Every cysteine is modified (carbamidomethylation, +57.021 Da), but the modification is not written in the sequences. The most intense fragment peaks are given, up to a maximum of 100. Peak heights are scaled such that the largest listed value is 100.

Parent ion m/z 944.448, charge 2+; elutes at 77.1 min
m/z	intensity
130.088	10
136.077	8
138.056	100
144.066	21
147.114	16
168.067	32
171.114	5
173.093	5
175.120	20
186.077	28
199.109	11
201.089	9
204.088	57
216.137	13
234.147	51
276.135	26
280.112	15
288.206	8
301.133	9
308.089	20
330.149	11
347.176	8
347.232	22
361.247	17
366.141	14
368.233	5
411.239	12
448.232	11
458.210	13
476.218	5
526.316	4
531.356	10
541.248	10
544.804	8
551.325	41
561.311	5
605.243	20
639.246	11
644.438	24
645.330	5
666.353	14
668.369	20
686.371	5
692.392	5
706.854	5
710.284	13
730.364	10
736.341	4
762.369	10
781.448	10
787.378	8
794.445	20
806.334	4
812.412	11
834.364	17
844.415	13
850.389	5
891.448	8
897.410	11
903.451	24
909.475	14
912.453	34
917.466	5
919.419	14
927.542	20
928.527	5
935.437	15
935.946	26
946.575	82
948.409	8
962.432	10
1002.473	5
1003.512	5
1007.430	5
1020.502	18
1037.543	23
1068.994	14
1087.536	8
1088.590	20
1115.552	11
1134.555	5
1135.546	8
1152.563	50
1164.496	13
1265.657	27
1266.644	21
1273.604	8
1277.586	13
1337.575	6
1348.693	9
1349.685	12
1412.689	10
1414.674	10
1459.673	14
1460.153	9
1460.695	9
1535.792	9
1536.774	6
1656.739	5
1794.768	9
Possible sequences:
#1 EAFQM[Oxidation]IDQDKDGFISK - secure
PTMs: oxidation on M5
Bond coverage: 12 of 15
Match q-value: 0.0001
Marked peaks:
147.114 → y(1)
234.147 → y(2)
347.232 → y(3)
551.325 → y(5)
666.353 → y(6)
794.445 → y(7)
909.475 → y(8)
1037.543 → y(9)
1152.563 → y(10)
1265.657 → y(11)
1412.689 → y(12)
706.854 → y(12)++
844.415 → y(14)++
201.089 → b(2)
476.218 → b(4)
736.341 → b(6)
1337.575 → b(11)
130.088 → y(1)-NH3
216.137 → y(2)-H2O
1020.502 → y(9)-NH3
1134.555 → y(10)-H2O
1135.546 → y(10)-NH3
1348.693 → y(12)-CH4SO
762.369 → y(13)-NH3++
812.412 → y(14)-CH4SO++
330.149 → b(3)-H2O
458.210 → b(4)-H2O
605.243 → b(5)-H2O
173.093 → a(2)
912.453 → prec-CH4SO++
935.437 → prec-H2O++
935.946 → prec-NH3++
347.176 → internal-AFQ

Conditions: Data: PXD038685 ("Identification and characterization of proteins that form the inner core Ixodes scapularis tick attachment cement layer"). Organisms in this study: Ixodes scapularis and Oryctolagus cuniculus. Recorded for this sample: extract: urea protein extract, trypsin digest. Protease for the digest: trypsin. The mass spectrometer used for acquisition was Q Exactive HF.